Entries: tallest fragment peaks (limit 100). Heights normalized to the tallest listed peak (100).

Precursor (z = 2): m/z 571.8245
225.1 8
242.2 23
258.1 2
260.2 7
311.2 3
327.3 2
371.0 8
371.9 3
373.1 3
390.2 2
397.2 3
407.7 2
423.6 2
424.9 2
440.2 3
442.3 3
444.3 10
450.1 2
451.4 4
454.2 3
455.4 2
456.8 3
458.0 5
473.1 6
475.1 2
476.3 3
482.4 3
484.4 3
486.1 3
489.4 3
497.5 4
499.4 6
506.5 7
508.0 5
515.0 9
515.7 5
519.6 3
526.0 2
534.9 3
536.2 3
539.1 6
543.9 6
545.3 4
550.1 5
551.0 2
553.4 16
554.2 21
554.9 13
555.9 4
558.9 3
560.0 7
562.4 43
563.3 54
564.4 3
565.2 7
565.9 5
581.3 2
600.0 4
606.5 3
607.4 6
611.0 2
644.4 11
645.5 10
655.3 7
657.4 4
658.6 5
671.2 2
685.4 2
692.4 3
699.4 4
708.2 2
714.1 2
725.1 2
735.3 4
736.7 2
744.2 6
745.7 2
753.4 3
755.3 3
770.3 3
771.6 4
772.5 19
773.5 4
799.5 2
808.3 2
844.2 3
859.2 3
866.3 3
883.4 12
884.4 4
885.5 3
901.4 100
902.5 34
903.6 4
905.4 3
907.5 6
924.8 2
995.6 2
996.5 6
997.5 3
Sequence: LQEQAEAILK
Estimated confidence: confident
Lower-ranked matches: nothing close
Mods: none
Calculated monoisotopic mass: 1141.6343 Da
Mass error: +0.1 ppm
Backbone bonds with an ion: 7 of 9
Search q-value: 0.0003
Source protein: ATP synthase subunit b', chloroplastic (KP509_17G082700, A0A8T2SXZ4)
Location: 155-164
Observed mass: 1141.634 Da
Residues the ladder does not order: L1-Q2, A5-E6
Peak labels:
- b2-NH3, 225.1
- b2, 242.2
- y2, 260.2
- b3, 371.0
- y4, 444.3
- b5-NH3, 553.4
- p-H2O 2+, 562.4
- y6, 644.4
- b6, 699.4
- b7-NH3, 753.4
- b7, 770.3
- y7, 772.5
- y7 isotope, 773.5
- b8, 883.4
- y8, 901.4
- y8 isotope, 902.5
- b9, 996.5
- b9 isotope, 997.5

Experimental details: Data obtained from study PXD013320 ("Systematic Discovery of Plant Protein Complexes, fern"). Origin (species): Ceratopteris richardii. Sample conditions: run type: fraction series; material: frond extract; extract: native extract, size exclusion chromatography. enzyme=trypsin. The instrument was Orbitrap Fusion. MS2 resolution: low (0.5 m/z tolerance).